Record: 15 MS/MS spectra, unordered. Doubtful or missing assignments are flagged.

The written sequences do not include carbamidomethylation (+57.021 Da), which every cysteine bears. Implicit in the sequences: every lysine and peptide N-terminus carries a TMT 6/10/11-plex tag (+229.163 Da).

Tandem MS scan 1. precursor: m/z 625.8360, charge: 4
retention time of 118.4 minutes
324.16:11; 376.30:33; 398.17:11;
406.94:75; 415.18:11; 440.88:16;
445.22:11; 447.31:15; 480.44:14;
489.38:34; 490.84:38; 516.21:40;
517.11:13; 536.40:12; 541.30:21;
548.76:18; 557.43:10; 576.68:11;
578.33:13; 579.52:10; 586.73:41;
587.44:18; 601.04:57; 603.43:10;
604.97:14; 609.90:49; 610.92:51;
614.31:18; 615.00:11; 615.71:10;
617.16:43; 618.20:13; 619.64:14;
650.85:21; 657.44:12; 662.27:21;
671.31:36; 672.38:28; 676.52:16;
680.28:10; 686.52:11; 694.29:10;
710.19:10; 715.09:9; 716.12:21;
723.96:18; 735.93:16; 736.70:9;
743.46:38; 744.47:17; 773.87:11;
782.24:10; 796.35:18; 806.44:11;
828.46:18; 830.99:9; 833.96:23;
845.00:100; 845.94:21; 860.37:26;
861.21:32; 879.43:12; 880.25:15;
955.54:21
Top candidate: VDIN[+0.9840]APDVEVHGPDWHLK (90%)
Taxon: Homo sapiens
Residues whose order the peaks leave open: V1-I3, N4-A5, E9-V10, H11-D14, W15-H16
Assignments:
  376.30 y1
  406.94 y4²⁺
  489.38 y2
  516.21 y11³⁺
  557.43 b3
  586.73 y13³⁺
  609.90 y8²⁺
  671.31 b16³⁺
  723.96 y10²⁺
  743.46 b5
  744.47 b5 isotope
  830.99 y12²⁺
  845.00 b14²⁺
  879.43 y13²⁺
  955.54 b7

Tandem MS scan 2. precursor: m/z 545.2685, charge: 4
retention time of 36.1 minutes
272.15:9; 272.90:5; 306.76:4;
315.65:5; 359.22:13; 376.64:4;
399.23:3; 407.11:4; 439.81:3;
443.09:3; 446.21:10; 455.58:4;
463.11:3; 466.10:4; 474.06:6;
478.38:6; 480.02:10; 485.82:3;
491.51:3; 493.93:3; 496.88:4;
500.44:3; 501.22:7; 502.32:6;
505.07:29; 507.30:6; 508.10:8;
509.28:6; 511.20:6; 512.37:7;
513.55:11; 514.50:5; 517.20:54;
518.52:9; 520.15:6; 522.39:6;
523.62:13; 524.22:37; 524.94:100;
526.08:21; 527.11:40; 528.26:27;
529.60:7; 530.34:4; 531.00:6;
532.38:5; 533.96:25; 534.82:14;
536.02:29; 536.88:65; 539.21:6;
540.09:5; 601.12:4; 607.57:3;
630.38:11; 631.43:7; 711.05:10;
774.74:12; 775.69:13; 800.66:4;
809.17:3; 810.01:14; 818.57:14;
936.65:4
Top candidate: QSLGHGQ[+0.9840]HGSGSGQSPSPSR (50%) or QSLGHGQHGSGSGQ[+0.9840]SPSPSR (30%) or Q[+0.9840]SLGHGQHGSGSGQSPSPSR (10%)
Taxon: Homo sapiens
Assignments (best match):
  272.15 y5²⁺
  359.22 y3
  446.21 y4
  517.20 b14³⁺
  524.22 y11²⁺
  530.34 a3
  630.38 y6
  711.05 b13²⁺
  774.74 b14²⁺
  818.57 b15²⁺

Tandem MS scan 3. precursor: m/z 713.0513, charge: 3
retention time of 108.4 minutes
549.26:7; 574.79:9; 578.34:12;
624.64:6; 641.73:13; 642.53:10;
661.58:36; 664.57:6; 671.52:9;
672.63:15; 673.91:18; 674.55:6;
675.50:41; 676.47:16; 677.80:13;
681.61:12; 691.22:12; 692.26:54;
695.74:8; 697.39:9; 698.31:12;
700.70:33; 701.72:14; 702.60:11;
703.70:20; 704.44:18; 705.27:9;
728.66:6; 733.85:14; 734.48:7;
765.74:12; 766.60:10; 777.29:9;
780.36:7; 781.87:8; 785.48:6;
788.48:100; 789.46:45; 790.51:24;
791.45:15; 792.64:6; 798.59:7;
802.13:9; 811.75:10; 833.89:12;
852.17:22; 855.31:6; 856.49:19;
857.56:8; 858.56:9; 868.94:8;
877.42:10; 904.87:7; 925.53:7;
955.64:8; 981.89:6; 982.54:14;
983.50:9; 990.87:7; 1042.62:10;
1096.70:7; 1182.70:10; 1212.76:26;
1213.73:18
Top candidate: VNIN[+0.9840]GGAVSLGHPIGMSGAR (95%)
Taxon: Homo sapiens
Residues whose order the peaks leave open: N2-N4, P13-I14, G15-R20
Assignments:
  578.34 y6
  641.73 y13²⁺
  671.52 b4
  675.50 b12²⁺
  733.85 y16²⁺
  785.48 b6
  788.48 y8
  789.46 y8 isotope
  856.49 b7
  857.56 b7 isotope
  904.87 y19²⁺
  925.53 y9
  955.64 b8
  982.54 y10
  983.50 y10 isotope
  1042.62 b9
  1182.70 y12
  1212.76 b11
  1213.73 b11 isotope

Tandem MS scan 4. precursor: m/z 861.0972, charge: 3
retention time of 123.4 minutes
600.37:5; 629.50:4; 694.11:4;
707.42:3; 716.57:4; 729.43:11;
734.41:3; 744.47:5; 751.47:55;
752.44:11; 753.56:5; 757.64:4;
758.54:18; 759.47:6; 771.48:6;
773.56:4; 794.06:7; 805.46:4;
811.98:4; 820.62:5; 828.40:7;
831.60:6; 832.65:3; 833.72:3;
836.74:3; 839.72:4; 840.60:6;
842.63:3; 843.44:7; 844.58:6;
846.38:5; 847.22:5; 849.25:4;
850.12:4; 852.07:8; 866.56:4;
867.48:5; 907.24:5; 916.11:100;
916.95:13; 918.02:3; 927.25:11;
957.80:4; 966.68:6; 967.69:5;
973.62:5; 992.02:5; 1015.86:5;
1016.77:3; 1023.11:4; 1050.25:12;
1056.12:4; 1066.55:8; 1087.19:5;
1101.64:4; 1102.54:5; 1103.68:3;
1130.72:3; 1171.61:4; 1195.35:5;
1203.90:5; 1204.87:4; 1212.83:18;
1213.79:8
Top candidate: LQEEMLQREEAEN[+0.9840]TLQSFR (98%)
Taxon: Homo sapiens
Residues whose order the peaks leave open: L1-E3, M5-L6, R8-E10, A11-E12, T14-R19
Assignments:
  600.37 b3
  729.43 b4
  751.47 y6
  752.44 y6 isotope
  758.54 b10²⁺
  866.56 y7
  916.11 b13²⁺
  927.25 y15²⁺
  973.62 b6
  1066.55 y9
  1101.64 b7

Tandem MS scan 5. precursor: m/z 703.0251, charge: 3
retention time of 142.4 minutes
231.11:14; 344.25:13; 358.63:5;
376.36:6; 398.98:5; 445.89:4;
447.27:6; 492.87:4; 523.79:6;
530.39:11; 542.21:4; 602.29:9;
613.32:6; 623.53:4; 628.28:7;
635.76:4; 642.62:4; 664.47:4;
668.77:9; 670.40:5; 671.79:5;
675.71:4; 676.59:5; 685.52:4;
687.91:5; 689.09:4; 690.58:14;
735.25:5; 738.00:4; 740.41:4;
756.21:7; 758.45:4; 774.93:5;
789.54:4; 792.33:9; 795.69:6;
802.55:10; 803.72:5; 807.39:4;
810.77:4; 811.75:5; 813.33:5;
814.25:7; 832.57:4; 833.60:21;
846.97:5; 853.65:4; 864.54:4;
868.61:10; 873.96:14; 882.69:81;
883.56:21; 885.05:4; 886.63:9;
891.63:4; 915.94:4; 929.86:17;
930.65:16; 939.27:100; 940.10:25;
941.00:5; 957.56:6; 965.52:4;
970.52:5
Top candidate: QLFALSCTAEEQGVLPD (99%)
Taxon: Homo sapiens
Residues whose order the peaks leave open: Q1-L5, S6-T8, A9-V14, P16-D17
Assignments:
  231.11 y2
  344.25 y3
  602.29 b9-H2O²⁺
  802.55 b5
  803.72 b5 isotope
  882.69 b14²⁺
  939.27 b15²⁺
  957.56 y9

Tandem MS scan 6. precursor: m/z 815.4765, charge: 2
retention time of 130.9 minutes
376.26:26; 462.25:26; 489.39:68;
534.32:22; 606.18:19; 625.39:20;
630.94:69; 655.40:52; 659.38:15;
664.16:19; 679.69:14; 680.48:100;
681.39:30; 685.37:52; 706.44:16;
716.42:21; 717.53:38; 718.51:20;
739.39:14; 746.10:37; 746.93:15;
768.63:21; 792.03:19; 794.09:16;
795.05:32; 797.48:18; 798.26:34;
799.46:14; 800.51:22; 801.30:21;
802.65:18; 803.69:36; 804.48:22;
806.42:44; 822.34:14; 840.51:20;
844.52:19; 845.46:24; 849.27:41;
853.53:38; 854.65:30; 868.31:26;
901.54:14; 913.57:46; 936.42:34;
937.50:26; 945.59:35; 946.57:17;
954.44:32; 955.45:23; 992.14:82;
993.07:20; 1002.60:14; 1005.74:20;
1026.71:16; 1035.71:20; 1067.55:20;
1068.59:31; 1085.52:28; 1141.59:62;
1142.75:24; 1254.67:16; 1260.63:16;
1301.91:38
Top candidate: VSGPDLDLN[+0.9840]LK (99%)
Taxon: Homo sapiens
Residues whose order the peaks leave open: S2-D5, L6-D7
Assignments:
  376.26 y1
  489.39 y2
  685.37 b5
  717.53 y4
  718.51 y4 isotope
  806.42 prec-H2O²⁺
  913.57 b7
  945.59 y6
  946.57 y6 isotope
  1026.71 b8
  1141.59 b9
  1142.75 b9 isotope
  1254.67 b10
  1301.91 y10

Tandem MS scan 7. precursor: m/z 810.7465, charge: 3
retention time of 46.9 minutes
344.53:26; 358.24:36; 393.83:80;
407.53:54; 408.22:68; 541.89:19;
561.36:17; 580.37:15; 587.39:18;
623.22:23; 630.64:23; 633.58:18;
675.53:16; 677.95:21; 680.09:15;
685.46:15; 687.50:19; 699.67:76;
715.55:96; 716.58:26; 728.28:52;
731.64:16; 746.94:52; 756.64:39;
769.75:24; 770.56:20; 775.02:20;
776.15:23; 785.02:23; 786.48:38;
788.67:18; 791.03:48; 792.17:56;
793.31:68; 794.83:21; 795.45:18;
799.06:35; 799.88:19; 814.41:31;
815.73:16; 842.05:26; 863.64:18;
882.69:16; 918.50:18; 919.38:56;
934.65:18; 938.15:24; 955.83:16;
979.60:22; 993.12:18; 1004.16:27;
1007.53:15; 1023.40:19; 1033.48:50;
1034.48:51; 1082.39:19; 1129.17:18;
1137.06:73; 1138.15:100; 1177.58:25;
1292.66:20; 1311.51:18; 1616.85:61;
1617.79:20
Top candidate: KQVPGGGGGGGSGGGGGSGGGGSGGGR (90%)
Taxon: Homo sapiens
Residues whose order the peaks leave open: P4-G5, G11-S12, S18-R27
Assignments:
  358.24 b2²⁺
  408.22 b3²⁺
  541.89 b7²⁺
  580.37 y17-H2O²⁺
  587.39 b1
  687.50 a2
  699.67 b12²⁺
  715.55 b2
  716.58 b2 isotope
  728.28 b13²⁺
  731.64 y22²⁺
  756.64 b14²⁺
  776.15 b15-H2O²⁺
  785.02 b15²⁺
  786.48 a3
  842.05 b17²⁺
  919.38 y13
  1033.48 y15
  1177.58 y17
  1616.85 y24
  1617.79 y24 isotope

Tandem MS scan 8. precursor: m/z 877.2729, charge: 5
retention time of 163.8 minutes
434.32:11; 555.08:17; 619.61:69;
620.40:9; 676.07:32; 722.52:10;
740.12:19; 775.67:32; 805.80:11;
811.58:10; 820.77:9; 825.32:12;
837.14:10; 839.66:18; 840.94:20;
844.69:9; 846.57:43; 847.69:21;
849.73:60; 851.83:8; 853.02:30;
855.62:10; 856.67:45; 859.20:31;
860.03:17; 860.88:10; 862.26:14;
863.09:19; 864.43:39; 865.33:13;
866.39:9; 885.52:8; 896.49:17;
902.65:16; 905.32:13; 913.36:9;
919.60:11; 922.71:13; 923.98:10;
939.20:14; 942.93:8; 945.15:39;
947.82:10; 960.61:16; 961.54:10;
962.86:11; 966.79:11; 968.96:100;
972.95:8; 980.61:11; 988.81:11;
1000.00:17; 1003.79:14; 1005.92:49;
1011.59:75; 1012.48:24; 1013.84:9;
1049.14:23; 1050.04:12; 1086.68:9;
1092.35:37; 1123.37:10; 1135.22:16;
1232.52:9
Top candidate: LHEEEIQ[+0.9840]ELQAQIQEQHVQIDVDVSKPDLTAALR (20%) or LHEEEIQELQAQIQEQHVQIDVDVSKPDLTAALR selected as M+1 (20%) or LHEEEIQELQ[+0.9840]AQIQEQHVQIDVDVSKPDLTAALR (15%) or LHEEEIQELQAQ[+0.9840]IQEQHVQIDVDVSKPDLTAALR (15%)
Assignments (best match):
  434.32 b5²⁺
  856.67 y8
  864.43 y21³⁺
  885.52 b20³⁺
  896.49 b13²⁺ or y22-H2O³⁺
  945.15 y23³⁺
  960.61 b14²⁺
  968.96 y24³⁺
  980.61 b6
  1011.59 y25³⁺
  1049.14 y26³⁺
  1135.22 y28³⁺
  1232.52 y20²⁺

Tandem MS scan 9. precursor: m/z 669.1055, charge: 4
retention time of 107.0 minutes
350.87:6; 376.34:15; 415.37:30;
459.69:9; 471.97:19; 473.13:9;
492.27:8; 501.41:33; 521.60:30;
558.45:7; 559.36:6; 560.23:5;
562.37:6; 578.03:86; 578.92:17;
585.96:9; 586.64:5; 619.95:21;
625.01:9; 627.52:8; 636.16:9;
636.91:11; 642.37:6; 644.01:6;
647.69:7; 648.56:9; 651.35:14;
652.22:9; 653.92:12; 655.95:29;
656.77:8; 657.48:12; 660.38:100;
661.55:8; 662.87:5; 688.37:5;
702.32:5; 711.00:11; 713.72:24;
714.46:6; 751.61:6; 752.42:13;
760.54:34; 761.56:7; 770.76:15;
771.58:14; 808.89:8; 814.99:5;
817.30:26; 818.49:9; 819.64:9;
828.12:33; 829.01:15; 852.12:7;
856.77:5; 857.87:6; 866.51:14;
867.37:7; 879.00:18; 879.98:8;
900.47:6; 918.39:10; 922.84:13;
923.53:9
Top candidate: EAEEETTNDN[+0.9840]GVLVLEPARK (95%)
Taxon: Homo sapiens
Residues whose order the peaks leave open: E1-E4, N8-D9, E16-R19
Assignments:
  376.34 y1
  415.37 y5²⁺
  471.97 y6²⁺
  521.60 y7²⁺
  578.03 y8²⁺
  619.95 y15³⁺
  655.95 y10²⁺
  660.38 a4
  688.37 b4
  711.00 b11²⁺
  713.72 y11²⁺
  760.54 b12²⁺
  817.30 b5
  818.49 b5 isotope
  828.12 y13²⁺
  866.51 b14²⁺
  900.47 b6-H2O
  918.39 b6

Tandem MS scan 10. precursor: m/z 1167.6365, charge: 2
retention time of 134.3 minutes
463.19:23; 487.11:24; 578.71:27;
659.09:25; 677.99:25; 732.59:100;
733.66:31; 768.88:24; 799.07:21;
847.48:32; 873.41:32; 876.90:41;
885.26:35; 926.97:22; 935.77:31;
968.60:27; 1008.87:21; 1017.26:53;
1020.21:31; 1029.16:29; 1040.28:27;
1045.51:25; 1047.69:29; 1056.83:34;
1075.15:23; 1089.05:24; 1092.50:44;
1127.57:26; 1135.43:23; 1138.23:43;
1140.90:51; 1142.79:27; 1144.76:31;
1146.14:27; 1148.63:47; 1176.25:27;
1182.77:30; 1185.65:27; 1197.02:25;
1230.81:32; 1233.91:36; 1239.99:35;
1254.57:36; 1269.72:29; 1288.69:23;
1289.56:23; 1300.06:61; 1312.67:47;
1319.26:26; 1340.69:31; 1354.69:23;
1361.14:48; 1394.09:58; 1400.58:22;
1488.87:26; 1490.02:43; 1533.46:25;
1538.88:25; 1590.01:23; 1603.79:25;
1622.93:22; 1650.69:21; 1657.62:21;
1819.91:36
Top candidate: TPAVSISCLELSN[+0.9840]NLEK (85%) or TPAVSISCLELSNN[+0.9840]LEK (10%)
Taxon: Homo sapiens
Residues whose order the peaks leave open: T1-I6, S7-C8, L9-E10, N14-K17
Assignments (best match):
  732.59 y4
  733.66 y4 isotope
  768.88 y11²⁺
  847.48 y5
  1045.51 b8
  1047.69 y7
  1269.72 b10-H2O
  1289.56 y9
  1400.58 b11

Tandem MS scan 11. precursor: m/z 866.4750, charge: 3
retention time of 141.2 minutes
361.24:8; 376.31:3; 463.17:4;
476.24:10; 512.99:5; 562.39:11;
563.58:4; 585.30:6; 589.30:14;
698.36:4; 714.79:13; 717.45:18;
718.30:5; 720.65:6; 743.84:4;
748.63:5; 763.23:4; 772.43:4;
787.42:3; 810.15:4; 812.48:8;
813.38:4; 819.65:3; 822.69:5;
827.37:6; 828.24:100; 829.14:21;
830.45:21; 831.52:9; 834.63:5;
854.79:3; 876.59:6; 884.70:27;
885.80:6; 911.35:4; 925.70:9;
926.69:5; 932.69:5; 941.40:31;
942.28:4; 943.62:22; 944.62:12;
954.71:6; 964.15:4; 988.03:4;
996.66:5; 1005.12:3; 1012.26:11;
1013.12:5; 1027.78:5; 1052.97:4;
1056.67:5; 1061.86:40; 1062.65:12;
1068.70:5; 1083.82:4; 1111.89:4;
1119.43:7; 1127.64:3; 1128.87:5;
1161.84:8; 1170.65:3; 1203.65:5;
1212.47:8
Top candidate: NQILNLTTDNANILLQIDN[+0.9840]AR (90%)
Taxon: Homo sapiens
Residues whose order the peaks leave open: N1-I3, L4-L6, T7-A11, N19-R21
Assignments:
  361.24 y3
  476.24 y4
  585.30 b3
  589.30 y5
  714.79 b11²⁺
  717.45 y6
  718.30 y6 isotope
  828.24 b13²⁺
  830.45 y7
  831.52 y7 isotope
  884.70 b14²⁺ or y16-H2O²⁺
  925.70 b6
  926.69 b6 isotope
  941.40 b15²⁺
  943.62 y8
  944.62 y8 isotope
  1005.12 b16²⁺
  1056.67 y9
  1061.86 b17²⁺
  1170.65 y10

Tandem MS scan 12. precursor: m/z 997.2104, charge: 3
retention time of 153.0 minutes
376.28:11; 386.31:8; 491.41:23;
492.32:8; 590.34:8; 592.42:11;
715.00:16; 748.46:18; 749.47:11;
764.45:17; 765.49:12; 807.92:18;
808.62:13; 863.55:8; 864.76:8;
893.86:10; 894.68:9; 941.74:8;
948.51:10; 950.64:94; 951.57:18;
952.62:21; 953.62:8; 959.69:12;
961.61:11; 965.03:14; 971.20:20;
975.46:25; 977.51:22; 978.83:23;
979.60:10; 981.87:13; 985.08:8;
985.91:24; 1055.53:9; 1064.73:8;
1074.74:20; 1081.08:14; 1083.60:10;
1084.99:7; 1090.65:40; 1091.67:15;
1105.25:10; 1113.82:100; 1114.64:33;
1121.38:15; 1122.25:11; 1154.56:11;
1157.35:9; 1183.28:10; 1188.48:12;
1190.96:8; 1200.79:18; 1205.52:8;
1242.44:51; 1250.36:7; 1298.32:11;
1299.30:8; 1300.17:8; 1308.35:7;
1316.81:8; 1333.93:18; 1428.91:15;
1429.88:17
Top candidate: GVPQIEVTFDIDAN[+0.9840]GILNVTATDK (85%)
Residues whose order the peaks leave open: G1-V2, P3-V7, T8-F9, D10-I11, D12-A13, N14-I16, T20-A21
Assignments:
  376.28 y1
  386.31 b2
  491.41 y2
  492.32 y2 isotope
  592.42 y3
  715.00 y12-H2O²⁺ or b11²⁺
  764.45 y5
  807.92 b13²⁺
  863.55 y6
  941.74 b16-H2O²⁺
  950.64 b16²⁺
  952.62 b7
  953.62 b7 isotope
  977.51 y7
  1090.65 y8
  1091.67 y8 isotope
  1113.82 b19²⁺
  1200.79 b9
  1250.36 b22²⁺
  1428.91 b11

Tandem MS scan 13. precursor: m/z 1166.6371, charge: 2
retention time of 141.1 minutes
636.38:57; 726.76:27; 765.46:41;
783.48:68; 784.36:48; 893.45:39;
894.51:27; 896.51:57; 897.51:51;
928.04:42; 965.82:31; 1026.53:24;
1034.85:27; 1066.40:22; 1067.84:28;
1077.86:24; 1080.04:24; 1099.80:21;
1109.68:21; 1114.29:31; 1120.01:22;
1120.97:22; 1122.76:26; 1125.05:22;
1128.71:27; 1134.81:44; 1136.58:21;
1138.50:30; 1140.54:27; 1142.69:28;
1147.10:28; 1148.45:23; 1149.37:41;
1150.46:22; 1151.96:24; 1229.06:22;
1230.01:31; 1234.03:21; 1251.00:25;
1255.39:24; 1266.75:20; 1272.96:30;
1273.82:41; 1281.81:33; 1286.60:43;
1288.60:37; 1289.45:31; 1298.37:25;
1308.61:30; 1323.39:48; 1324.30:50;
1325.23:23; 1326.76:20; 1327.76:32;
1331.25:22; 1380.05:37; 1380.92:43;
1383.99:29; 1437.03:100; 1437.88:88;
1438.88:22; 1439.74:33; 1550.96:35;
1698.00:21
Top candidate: MSSTFIGNSTAIQELFK (45%) or M[+15.9949]ASTFIGNSTAIQELFK (20%) or M[+15.9949]SATFIGNSTAIQELFK (20%)
Assignments (best match):
  636.38 b4 or y3
  765.46 y4
  783.48 b5
  893.45 y5
  894.51 y5 isotope
  896.51 b6
  1077.86 y7
  1136.58 b9-H2O
  1326.76 b11
  1380.05 y10
  1437.03 y11
  1437.88 y11 isotope
  1439.74 b12

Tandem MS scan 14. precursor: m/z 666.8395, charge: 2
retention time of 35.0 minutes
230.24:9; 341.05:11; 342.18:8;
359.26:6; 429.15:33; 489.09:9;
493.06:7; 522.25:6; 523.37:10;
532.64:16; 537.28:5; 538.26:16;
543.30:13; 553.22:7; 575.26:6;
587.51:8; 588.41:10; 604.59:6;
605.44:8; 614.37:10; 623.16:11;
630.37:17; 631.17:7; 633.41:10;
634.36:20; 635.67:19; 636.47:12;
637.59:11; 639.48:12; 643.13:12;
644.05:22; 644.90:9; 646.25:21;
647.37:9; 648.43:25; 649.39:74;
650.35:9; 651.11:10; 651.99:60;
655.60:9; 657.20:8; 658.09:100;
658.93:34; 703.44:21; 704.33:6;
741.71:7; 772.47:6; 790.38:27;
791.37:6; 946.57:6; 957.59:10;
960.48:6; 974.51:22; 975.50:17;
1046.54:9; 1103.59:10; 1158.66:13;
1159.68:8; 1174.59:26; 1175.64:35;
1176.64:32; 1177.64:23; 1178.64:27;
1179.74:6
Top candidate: GSGSGQSPSPSR (99%)
Taxon: Homo sapiens
Residues whose order the peaks leave open: S2-G5, P8-S9, P10-S11
Assignments:
  359.26 y3
  543.30 y5
  575.26 b5
  630.37 y6
  631.17 y6 isotope
  658.09 prec-H2O²⁺
  703.44 b6
  704.33 b6 isotope
  772.47 b7-H2O
  790.38 b7
  791.37 b7 isotope
  946.57 a9
  974.51 b9
  975.50 b9 isotope
  1046.54 y11
  1158.66 b11
  1159.68 b11 isotope

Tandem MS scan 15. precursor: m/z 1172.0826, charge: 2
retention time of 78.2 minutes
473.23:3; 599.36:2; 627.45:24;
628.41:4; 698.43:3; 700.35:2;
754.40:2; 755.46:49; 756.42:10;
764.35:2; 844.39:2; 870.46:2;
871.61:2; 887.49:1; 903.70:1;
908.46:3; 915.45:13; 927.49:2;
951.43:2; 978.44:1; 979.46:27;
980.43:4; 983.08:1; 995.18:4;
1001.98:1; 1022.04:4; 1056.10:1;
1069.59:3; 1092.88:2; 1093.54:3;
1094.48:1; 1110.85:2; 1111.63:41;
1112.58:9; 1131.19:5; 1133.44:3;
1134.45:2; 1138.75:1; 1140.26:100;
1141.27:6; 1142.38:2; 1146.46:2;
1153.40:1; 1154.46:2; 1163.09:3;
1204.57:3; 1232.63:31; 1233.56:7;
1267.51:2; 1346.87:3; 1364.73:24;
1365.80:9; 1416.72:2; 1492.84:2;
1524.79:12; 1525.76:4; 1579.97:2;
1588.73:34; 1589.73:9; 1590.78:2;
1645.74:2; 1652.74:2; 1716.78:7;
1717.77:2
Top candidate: M[+15.9949]EEESGAPGVPSGN[+0.9840]GAPGPK (99%)
Taxon: Homo sapiens
Residues whose order the peaks leave open: M1-E4, S5-G6, P8-G9, P11-S12, P17-G18, P19-K20
Assignments:
  473.23 y2
  627.45 y4
  628.41 y4 isotope
  698.43 y5
  755.46 y6
  756.42 y6 isotope
  764.35 b4
  870.46 y7
  908.46 b6
  927.49 y8
  951.43 a7
  979.46 b7
  980.43 b7 isotope
  1093.54 y10-H2O
  1094.48 y10-H2O isotope
  1111.63 y10
  1112.58 y10 isotope
  1133.44 b9
  1134.45 b9 isotope
  1163.09 prec-H2O²⁺
  1204.57 a10
  1232.63 b10
  1233.56 b10 isotope
  1346.87 y13-H2O
  1364.73 y13
  1365.80 y13 isotope
  1416.72 b12
  1579.97 y16
  1588.73 b14
  1589.73 b14 isotope
  1645.74 b15
  1716.78 b16
  1717.77 b16 isotope

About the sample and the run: Taxon: Homo sapiens. The proteins underwent trypsin digestion. Recorded with CID fragmentation (instrument: Orbitrap Fusion). Fragments were measured at unit resolution, so match them within 0.5 m/z.